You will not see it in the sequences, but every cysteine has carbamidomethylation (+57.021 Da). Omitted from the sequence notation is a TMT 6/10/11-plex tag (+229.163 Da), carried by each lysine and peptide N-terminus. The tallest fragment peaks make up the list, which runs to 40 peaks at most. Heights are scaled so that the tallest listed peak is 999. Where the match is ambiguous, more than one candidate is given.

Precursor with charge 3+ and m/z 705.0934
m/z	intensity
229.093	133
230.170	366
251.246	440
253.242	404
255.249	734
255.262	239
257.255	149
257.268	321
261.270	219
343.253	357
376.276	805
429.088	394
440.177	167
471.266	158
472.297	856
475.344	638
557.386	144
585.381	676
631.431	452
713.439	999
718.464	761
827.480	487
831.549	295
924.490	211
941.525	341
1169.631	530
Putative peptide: IELQNNLDILSGVVK
Conf.: confident, 99%
Formula: C89[13C]8H167N21[15N]2O28; Calculated mass: 2112.2560 Da; Bond coverage: 12 of 14; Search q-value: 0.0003; Protein match: UDP-glucuronosyltransferase (A0A3Q2D3L8); Species: Cyprinodon variegatus; Order not fixed by the main ion series: L7-D8, G12-V13
Assigned peaks: 229.09 = internal NN | 230.17 = whole tag | 343.25 = b(1) | 376.28 = y(1) | 472.30 = b(2) | 475.34 = y(2) | 557.39 = a(3) | 585.38 = b(3) | 631.43 = y(4) | 713.44 = b(4) | 718.46 = y(5) | 827.48 = b(5) | 831.55 = y(6) | 924.49 = b(6)-17 | 941.53 = b(6) | 1169.63 = b(8)

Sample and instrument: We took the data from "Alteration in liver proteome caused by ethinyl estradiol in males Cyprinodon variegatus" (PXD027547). Material from Cyprinodon variegatus was analysed. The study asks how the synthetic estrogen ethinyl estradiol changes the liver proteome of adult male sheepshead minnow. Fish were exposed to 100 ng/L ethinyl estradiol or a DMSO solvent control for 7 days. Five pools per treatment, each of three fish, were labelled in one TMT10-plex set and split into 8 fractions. Conditions of this sample: run type: fraction series; material: liver; sex: male; TMT mix: 5 ethinyl estradiol 100 ng/L pools and 5 solvent control (DMSO) pools; time: 7 days exposure. The peptides come from proteins digested with trypsin. Acquisition instrument: LTQ Orbitrap Elite.